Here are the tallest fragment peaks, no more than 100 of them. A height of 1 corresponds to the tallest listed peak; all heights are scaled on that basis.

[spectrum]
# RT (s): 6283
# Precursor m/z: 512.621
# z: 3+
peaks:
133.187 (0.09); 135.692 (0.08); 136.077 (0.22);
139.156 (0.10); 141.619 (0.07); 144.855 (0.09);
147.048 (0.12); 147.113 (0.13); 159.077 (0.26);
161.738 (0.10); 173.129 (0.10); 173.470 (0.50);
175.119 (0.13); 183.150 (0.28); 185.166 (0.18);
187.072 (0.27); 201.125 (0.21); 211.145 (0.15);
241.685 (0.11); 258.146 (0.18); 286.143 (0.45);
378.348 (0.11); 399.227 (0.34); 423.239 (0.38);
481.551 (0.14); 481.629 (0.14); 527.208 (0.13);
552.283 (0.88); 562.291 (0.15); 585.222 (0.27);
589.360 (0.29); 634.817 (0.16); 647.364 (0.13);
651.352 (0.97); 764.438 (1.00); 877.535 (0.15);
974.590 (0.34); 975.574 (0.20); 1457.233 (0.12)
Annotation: 136.08 imm Y; 159.08 a2; 175.12 y1; 183.15 int(PI-28); 187.07 b2; 211.15 int(PI); 258.15 a3; 286.14 b3; 399.23 b4; 423.24 y3; 552.28 y4; 562.29 b5; 651.35 y5; 764.44 y6
Putative peptide: DAVIYPILVEFTR
How sure: almost certain
Elemental formula: C73H114N16O20

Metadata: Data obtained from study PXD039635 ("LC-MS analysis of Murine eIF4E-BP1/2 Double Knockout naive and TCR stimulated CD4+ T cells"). Sample: Mus musculus. Proteomes of naive CD4+ T cells from eIF4E-BP1/2 double knockout and wild type mice are compared before and after 48 h TCR stimulation. The design tests the effect of loss of the eIF4E-binding proteins and of T cell stimulation. Sample conditions: material: CD4+ T cells. Digestion: trypsin. Mass spectrometer: Orbitrap Fusion.